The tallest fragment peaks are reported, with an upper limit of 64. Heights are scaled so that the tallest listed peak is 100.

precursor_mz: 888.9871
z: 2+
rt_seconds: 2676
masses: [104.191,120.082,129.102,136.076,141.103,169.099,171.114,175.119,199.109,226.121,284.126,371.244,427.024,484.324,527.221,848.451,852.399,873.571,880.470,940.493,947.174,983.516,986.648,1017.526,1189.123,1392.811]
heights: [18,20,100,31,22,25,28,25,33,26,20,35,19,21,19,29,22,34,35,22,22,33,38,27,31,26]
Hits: {"TPADENYLYLLLPVR": "99%"}
Modifications: none
Theoretical neutral mass: 1775.9458 Da
Intensity explained: 49%
Backbone bonds with an ion: 7 of 14
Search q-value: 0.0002
Observed mass: 1775.960 Da
Order not fixed by the main ion series: T1-P2, A3-D4, E5-Y7, Y9-L11, P13-V14
Explained peaks: 136.08 Imm-Y | 141.10 internal PA-CO | 169.10 internal PA | 171.11 a2 | 175.12 y1 | 199.11 b2 | 284.13 internal PAD | 371.24 y3 | 484.32 y4 | 873.57 y7 | 880.47 prec-NH3++ | 986.65 y8 | 1392.81 y11

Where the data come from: The specimen is from Acididesulfobacillus acetoxydans. Sample conditions: strain: DSM 29876; material: cells; medium: anoxic basal medium with glycerol and yeast extract; time: mid-exponential phase; treatment: sulfate as electron acceptor (20 mM sulfate). The digest was prepared with trypsin. Spectra from Orbitrap Exploris 480, fragmentation method HCD.